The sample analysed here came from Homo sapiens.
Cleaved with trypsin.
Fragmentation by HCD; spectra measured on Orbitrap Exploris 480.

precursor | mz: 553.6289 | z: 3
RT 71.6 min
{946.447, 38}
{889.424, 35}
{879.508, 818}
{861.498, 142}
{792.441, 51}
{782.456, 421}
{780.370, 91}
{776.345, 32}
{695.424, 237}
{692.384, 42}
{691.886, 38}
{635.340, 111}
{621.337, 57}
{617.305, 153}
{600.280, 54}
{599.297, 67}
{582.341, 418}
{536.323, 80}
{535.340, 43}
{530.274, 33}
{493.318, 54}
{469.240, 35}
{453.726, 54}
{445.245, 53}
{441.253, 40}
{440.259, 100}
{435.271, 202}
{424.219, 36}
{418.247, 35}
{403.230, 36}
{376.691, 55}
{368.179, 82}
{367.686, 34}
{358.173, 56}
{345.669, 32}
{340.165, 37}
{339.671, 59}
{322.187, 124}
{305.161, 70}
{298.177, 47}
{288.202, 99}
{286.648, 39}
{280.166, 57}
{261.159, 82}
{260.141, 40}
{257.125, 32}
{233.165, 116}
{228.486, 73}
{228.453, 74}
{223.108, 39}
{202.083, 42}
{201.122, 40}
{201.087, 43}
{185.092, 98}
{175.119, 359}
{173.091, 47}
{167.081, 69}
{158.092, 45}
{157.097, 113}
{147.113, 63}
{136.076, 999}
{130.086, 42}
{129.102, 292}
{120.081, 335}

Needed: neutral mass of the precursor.
First m/z − 1.00728, then × 3: 1657.865 Da.

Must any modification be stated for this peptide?
Modifications to report: none.

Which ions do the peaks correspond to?
120.081 (F immonium) | 129.102 (internal GV-28) | 136.076 (Y immonium) | 157.097 (internal GV) | 158.092 (y1-17) | 167.081 (internal PS-18) | 175.119 (y1) | 185.092 (internal PS) | 201.122 (internal SL) | 202.083 (internal NS) | 233.165 (internal LF-28) | 257.125 (b5-17^2) | 260.141 (b2) | 261.159 (internal LF) | 280.166 (internal PSL-18) | 298.177 (internal PSL) | 305.161 (y2-17) | 322.187 (y2) | 358.173 (internal GVNS) | 418.247 (y3-17) | 435.271 (y3) | 440.259 (y7^2) | 445.245 (internal PSLF) | 530.274 (b5) | 582.341 (y4) | 599.297 (b6-18) | 600.280 (b6-17) | 617.305 (b6) | 695.424 (y5) | 780.370 (b7) | 782.456 (y6) | 861.498 (y7-18) | 879.508 (y7) | 946.447 (b9-18)

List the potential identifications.
MKGVNSYPSLFIFR
Posterior probability: 98%

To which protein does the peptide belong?
DnaJ homolog subfamily C member 10 (DNAJC10, Q8IXB1), residues 195 to 208.

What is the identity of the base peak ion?
m/z 136.076 is Y immonium: the immonium ion of tyrosine.

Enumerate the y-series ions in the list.
y1, y2, y3, y4, y5, y6 and y7.

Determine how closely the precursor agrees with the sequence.
The error is -0.1 ppm relative to the theoretical m/z of 553.6290.